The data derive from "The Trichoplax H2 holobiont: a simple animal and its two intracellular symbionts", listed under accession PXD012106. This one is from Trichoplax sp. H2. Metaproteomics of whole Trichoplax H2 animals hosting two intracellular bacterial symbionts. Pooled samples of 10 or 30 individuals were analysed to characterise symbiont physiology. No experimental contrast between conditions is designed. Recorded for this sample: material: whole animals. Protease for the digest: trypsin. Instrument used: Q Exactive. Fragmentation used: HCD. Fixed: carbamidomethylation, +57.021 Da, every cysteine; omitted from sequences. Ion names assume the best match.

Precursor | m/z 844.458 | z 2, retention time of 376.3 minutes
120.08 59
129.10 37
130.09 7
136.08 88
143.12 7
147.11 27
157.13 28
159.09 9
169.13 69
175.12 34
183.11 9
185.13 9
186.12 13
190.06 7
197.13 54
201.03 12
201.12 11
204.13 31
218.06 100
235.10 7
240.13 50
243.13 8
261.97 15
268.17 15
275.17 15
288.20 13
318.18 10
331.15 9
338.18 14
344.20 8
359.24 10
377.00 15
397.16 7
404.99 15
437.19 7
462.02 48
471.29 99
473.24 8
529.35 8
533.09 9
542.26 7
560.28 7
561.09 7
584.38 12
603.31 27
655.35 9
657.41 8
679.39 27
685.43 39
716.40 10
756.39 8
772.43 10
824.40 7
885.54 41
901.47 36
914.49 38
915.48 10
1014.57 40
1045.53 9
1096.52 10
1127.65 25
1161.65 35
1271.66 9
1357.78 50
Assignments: 147.11 [y1 +K]; 204.13 [y2 +G]; 275.17 [y3 +A]; 471.29 [y5 +PV]; 584.38 [y6 +L]; 685.43 [y7 +T]; 885.54 [y9 +SI]; 1161.65 [y11 +FE]; 1357.78 [y13 +PV]; 679.39 [y13^2]; 218.06 [b2 +GC]; 331.15 [b3 +L]; 129.10 [y1-18]; 130.09 [y1-17]; 186.12 [y2-18]; 190.06 [a2]; 169.13 [internal PV-28]; 183.11 [internal SI-18]; 197.13 [internal PV]; 201.12 [internal SI]; 268.17 [internal PVA]; 344.20 [internal PVF]; 473.24 [internal PVFE]; 120.08 [imm. F]
Interpretation: GCLPVFESITLPVAGK
Probability: 99%
Modifications: only the fixed ones | Elemental formula: C77H126N18O22S | Monoisotopic mass: 1686.9015 Da | Bonds covered: 10 of 15 | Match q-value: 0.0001 | Measured neutral mass: 1686.901 Da | Order not shown by the fragments: G1-C2, P4-V5, F6-E7, S8-I9, P12-V13